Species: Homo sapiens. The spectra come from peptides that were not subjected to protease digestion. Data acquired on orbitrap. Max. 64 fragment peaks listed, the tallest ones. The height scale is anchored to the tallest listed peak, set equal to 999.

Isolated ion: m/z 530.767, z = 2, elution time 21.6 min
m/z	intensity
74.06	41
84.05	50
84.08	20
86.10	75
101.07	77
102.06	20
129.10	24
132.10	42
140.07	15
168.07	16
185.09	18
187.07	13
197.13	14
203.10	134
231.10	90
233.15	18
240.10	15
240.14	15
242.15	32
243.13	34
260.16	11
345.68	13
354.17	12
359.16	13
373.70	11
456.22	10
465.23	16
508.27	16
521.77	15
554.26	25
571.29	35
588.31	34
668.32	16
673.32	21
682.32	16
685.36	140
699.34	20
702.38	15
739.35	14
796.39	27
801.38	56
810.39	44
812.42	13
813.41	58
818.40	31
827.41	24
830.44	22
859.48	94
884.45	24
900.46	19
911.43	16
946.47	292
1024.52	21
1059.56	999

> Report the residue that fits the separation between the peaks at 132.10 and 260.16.
The match is glutamine (Q): gap 128.06, residue mass 128.06.

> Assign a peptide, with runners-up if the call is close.
#1 TEQKGEQQI [very high]

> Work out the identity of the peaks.
  685.36 y6-NH3
  203.10 a2
  231.10 b2
  101.07 imm Q
  86.10 imm L/I
  813.41 y7-NH3
  801.38 b7
  84.05 imm E-H2O
  132.10 y1
  74.06 a1
  243.13 y2-NH3
  242.15 y2-H2O
  830.44 y7
  673.32 b6
  84.08 imm K-NH3
  102.06 imm E
  911.43 b8-H2O
  702.38 y6
  812.42 y7-H2O
  359.16 b3
  260.16 y2

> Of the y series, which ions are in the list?
y1, y2, y6 and y7.

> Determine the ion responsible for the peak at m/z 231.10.
That peak, m/z 231.10, is b2: the first 2 residues (TE), charge 1+.

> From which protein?
FACT complex subunit SPT16 (SUPT16H, Q9Y5B9), residues 494 to 502.

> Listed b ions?
b2, b3, b6 and b7.